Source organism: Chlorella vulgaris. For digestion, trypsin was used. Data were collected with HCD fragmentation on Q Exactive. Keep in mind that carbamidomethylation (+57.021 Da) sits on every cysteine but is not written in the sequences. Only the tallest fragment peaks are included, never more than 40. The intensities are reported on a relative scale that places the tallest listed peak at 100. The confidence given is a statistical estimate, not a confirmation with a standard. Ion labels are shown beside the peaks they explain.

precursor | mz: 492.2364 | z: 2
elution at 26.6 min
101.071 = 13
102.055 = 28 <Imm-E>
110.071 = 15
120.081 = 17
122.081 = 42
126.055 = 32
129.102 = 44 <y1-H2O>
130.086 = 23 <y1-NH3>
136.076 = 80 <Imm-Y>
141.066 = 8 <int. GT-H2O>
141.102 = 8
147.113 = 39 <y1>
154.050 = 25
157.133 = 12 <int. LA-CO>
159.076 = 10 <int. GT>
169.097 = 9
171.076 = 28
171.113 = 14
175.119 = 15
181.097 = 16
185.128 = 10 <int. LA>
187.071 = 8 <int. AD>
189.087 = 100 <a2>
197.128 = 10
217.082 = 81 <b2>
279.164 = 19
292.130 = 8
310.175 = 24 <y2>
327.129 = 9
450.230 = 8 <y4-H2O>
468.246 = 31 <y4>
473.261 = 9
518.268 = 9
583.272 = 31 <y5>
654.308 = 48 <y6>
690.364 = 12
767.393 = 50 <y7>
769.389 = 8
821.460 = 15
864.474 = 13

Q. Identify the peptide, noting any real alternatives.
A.
1) SELADGTYK, 0.99